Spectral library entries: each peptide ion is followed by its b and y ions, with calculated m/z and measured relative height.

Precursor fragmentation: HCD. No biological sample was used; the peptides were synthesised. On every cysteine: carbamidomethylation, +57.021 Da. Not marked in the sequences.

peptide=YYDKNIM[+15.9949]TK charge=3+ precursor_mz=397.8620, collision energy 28
147.113 14 y1
248.160 19 y2
254.644 1 y4^2+
327.134 3 b2
375.713 37 y6^2+
395.196 28 y3
433.226 68 y7^2+
442.161 2 b3
508.280 24 y4
514.758 100 y8^2+
622.323 54 y5
684.299 4 b5
750.418 17 y6
797.383 2 b6
865.445 13 y7

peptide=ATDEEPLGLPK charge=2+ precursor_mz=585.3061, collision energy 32
147.113 6 y1
173.092 36 b2
244.166 83 y2
288.119 11 b3
312.708 6 y6^2+
357.250 8 y3
414.271 20 y4
417.162 8 b4
527.355 5 y5
546.204 3 b5
549.787 2 y10^2+
624.408 100 y6
753.451 25 y7
813.362 1 b8
882.493 22 y8
926.447 1 b9
997.520 48 y9
1098.568 3 y10

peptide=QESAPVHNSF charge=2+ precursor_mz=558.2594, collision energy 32
166.086 20 y1
253.118 10 y2
258.108 18 b2
345.140 6 b3
350.674 27 y6^2+
367.161 6 y3
475.720 5 b9^2+
504.220 61 y4
603.289 9 y5
700.341 100 y6
771.378 15 y7
858.410 29 y8
987.453 6 y9

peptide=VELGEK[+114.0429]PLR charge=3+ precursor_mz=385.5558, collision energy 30
175.119 23 y1
193.132 6 y3^2+
229.118 34 b2
288.203 7 y2
314.200 6 y4^2+
378.722 8 y5^2+
385.256 100 y3
407.233 8 y6^2+
463.775 9 y7^2+
490.774 8 b8^2+
528.296 2 y8^2+
627.394 13 y4
756.436 14 y5
813.458 31 y6

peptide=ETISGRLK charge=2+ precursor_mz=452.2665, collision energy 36
147.113 6 y1
231.098 7 b2
260.197 3 y2
280.679 4 y5^2+
473.319 20 y4
560.352 100 y5
673.436 34 y6
757.420 2 b7
774.483 4 y7

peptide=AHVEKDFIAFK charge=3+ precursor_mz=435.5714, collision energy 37
147.113 42 y1
209.103 100 b2
219.111 4 b4^2+
294.181 42 y2
308.172 31 b3
340.672 5 b6^2+
365.218 35 y3
414.206 3 b7^2+
434.750 2 y7^2+
437.214 8 b4
478.302 11 y4
565.309 1 b5
625.371 5 y5
680.336 4 b6
740.398 5 y6
827.405 3 b7
868.493 2 y7
997.535 1 y8